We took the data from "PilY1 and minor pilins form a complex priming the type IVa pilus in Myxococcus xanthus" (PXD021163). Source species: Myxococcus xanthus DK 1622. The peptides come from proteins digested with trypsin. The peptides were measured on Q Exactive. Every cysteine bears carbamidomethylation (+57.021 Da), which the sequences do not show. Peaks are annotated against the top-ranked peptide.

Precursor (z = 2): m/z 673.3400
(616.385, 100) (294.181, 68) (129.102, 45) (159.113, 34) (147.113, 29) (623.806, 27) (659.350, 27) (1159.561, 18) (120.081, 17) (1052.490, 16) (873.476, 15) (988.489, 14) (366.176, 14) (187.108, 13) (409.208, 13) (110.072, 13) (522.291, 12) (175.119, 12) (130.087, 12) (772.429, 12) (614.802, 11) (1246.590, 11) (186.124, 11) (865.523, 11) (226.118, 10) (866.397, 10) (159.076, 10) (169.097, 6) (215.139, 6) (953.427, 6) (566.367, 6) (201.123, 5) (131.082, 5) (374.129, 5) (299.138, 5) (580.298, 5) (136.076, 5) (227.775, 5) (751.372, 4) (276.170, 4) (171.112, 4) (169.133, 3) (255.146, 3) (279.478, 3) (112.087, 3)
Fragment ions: 147.11 (y1 +K), 294.18 (y2 +F), 409.21 (y3 +D), 522.29 (y4 +L), 659.35 (y5 +H), 772.43 (y6 +L), 873.48 (y7 +T), 1159.56 (y10 +GND), 580.30 (y10++), 1246.59 (y11 +S), 623.81 (y11++), 187.11 (b2 +VS), 1052.49 (b10), 129.10 (y1-H2O), 130.09 (y1-NH3), 276.17 (y2-H2O), 614.80 (y11-H2O++), 169.10 (b2-H2O), 226.12 (b3-H2O), 159.11 (a2), 215.14 (int. TL), 366.18 (int. HLD), 374.13 (int. SGND), 110.07 (imm. H), 120.08 (imm. F)
Putative peptide: VSGNDTLHLDFK
Probability correct: 99%
Other possibilities: none
Modified residues: none
Formula: C59H92N16O20
Calculated mass: 1344.6674 Da
Error: -1.4 ppm
Intensity explained: 66%
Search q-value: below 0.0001
From protein: DUF4139 domain-containing protein (MXAN_0657, Q1DEJ8)
Protein positions: 39-50
Protein's organism: Myxococcus xanthus
Observed mass: 1344.665 Da
Order not shown by the fragments: G3-D5